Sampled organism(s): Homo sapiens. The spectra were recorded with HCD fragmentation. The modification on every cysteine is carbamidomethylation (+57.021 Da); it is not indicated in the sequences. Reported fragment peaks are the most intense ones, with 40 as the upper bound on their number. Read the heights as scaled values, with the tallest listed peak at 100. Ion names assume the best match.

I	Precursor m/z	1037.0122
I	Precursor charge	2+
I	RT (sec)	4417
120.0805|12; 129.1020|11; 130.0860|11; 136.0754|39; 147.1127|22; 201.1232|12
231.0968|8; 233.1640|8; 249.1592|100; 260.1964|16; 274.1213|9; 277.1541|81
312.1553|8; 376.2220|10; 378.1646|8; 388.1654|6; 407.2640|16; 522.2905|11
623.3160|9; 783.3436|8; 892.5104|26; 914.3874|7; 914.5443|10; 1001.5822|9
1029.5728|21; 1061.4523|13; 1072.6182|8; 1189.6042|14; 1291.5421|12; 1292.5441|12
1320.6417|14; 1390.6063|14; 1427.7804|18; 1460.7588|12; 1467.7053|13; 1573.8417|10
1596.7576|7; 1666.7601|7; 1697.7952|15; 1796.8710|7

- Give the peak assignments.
  m/z 147.1127: y1+ +K
m/z 260.1964: y2+ +L
m/z 407.2640: y3+ +F
m/z 522.2905: y4+ +D
m/z 892.5104: y8+
m/z 1029.5728: y9+ +H
m/z 1189.6042: y10+ +C
m/z 1320.6417: y11+ +M
m/z 1467.7053: y12+ +F
m/z 1596.7576: y13+ +E
m/z 1697.7952: y14+ +T
m/z 1796.8710: y15+ +V
m/z 277.1541: b2+ +YI
m/z 376.2220: b3+ +V
m/z 1666.7601: b14+
m/z 129.1020: y1-H2O+
m/z 130.0860: y1-NH3+
m/z 249.1592: a2+
m/z 201.1232: int VT
m/z 231.0968: int TE
m/z 378.1646: int TEF
m/z 120.0805: F immonium
m/z 136.0754: Y immonium

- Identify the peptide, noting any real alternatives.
  YIVTEFMCHGSLLDFLK (secure, 99%)

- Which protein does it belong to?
  Tyrosine-protein kinase Fgr (FGR, P09769), residues 331 to 347.

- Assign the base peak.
  m/z 249.1592 corresponds to a2+, i.e. the first 2 residues (YI), charge 1+, minus CO.